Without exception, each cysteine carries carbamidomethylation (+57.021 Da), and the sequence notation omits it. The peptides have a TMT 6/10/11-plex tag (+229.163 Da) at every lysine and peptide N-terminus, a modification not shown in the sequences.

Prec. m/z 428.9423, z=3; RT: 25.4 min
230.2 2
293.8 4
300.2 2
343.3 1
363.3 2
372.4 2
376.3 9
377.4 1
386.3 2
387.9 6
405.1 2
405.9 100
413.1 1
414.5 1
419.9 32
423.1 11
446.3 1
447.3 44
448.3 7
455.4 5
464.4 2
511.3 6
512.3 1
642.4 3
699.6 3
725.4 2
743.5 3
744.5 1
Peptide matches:
1. IPAMT(-h2o)IAK - favoured
Fragment assignments:
376.3 y(1)
447.3 y(2)
387.9 y(5) 2+
343.3 b(1)
511.3 b(3)
642.4 b(4)
725.4 b(5)
419.9 b(6) 2+
455.4 b(7) 2+
377.4 y(1) isotope
448.3 y(2) isotope
512.3 b(3) isotope

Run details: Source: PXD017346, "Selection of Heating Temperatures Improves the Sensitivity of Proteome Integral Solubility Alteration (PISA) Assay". Species of origin: Homo sapiens. Sample conditions: material: cell line lysate. Protease: trypsin. Mass spectrometer: Orbitrap Fusion. Fragmentation method: CID. Fragments were measured at unit resolution, so match them within 0.5 m/z.